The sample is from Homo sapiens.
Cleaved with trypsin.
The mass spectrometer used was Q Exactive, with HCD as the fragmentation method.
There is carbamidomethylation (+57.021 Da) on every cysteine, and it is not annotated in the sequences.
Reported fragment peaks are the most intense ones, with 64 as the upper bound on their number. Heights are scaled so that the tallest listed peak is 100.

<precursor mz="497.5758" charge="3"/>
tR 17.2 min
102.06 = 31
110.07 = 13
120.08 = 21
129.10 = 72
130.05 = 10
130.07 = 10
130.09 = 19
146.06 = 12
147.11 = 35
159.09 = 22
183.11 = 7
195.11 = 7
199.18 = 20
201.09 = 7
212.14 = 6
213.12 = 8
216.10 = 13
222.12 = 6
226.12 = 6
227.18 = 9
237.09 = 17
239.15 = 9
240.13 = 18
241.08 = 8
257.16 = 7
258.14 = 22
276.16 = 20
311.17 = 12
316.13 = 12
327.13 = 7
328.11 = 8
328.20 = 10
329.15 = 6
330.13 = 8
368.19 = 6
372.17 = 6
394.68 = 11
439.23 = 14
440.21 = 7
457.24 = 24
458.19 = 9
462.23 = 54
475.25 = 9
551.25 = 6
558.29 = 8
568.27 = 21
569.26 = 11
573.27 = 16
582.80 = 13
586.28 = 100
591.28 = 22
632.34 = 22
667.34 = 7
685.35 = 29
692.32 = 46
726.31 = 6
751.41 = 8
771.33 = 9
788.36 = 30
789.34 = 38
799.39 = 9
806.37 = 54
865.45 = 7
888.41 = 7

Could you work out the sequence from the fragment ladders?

The precursor ion (m/z 497.5758, charge 3+) has a neutral mass of 1489.706 Da.

Series: y; read from: C-terminus; start: water plus a proton (19.018):
y1 147.11: +128.09 = K
y2 276.16: +129.05 = E
y3 462.23: +186.07 = W
y4 591.28: +129.05 = E
y5 692.32: +101.04 = T
y6 806.37: +114.05 = N
Remaining mass between the last y ion and MH+: 684.34 = an open gap

b ladder from the N-terminus, baseline proton = 1.007:
b2 257.16: +256.15 = a mass that would fit K + Q
b3 328.20: +71.04 = A
b4 457.24: +129.04 = E
b5 586.28: +129.04 = E
b6 685.35: +99.07 = V
b7 799.39: +114.04 = N

That gives <gap 256.15>AEEVNTEWEK; these steps do not settle the rest.

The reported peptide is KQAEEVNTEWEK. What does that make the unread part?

256.15: KQ, 256.154 by calculation
Total: 1489.705 Da calculated, 1489.706 Da from the precursor.

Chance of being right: 0.99
Peak assignments: 586.28 -> b5, 129.10 -> y1-H2O, 806.37 -> y6, 462.23 -> y3, 692.32 -> y5, 789.34 -> y6-NH3, 147.11 -> y1, 102.06 -> immonium E, 788.36 -> y6-H2O, 685.35 -> b6, 457.24 -> b4, 159.09 -> immonium W, 591.28 -> y4, 258.14 -> y2-H2O, 568.27 -> b5-H2O, 120.08 -> b2-H2O²⁺, 276.16 -> y2, 130.09 -> y1-NH3, 240.13 -> b2-NH3, 573.27 -> y4-H2O, 439.23 -> b4-H2O, 216.10 -> internal-NT, 316.13 -> internal-EW, 311.17 -> b3-NH3, 569.26 -> b5-NH3, 394.68 -> y6-H2O²⁺, 328.20 -> b3, 458.19 -> internal-QAEE, 799.39 -> b7, 239.15 -> b2-H2O, 330.13 -> internal-AEE, 558.29 -> a5, 257.16 -> b2, 667.34 -> b6-H2O, 440.21 -> b4-NH3, 201.09 -> internal-AE, 888.41 -> y7-NH3, 329.15 -> internal-QAE